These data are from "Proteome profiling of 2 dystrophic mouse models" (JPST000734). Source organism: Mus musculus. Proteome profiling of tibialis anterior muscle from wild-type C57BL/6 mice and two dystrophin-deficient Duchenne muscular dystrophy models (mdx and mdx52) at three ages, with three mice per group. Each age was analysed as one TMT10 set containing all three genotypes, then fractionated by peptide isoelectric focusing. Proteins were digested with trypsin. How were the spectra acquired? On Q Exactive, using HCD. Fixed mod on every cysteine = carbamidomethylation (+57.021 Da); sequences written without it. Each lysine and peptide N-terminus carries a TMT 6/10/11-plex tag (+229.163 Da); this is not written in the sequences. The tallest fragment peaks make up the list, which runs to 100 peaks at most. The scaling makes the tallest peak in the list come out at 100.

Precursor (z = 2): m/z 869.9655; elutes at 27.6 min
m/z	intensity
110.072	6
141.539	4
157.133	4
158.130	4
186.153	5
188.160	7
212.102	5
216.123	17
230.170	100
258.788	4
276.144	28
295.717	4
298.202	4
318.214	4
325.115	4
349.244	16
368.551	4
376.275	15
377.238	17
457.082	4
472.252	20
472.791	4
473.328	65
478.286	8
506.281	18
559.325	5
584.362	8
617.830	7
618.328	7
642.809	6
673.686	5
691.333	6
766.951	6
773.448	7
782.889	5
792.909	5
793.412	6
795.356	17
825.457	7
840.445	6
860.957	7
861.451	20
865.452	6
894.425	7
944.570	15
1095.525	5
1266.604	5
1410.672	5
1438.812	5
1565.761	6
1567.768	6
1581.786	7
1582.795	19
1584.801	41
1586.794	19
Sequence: FECEVSREPK
Assignment confidence: firm
Could also be: nothing close
Elemental formula: C70[13C]8H125N17[15N]2O23S | Calculated monoisotopic mass: 1737.9126 Da | Precursor mass error: +2.2 ppm | Explained intensity: 53% | Bond coverage: 6 of 9 | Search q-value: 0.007 | Species: Mus musculus | Measured neutral mass: 1737.916 Da | Residues the ladder does not order: C3-E4, S6-E8
Ions assigned:
230.170  tag ion
349.244  a1+
376.275  y1+
377.238  b1+
472.252  internal-EVSR
472.791  y6++
473.328  y2+
478.286  a2+
506.281  b2+
584.362  y3-H2O+
795.356  b4+
860.957  precursor-H2O++
861.451  precursor-NH3++
894.425  b5+
944.570  y6+
1266.604  b8+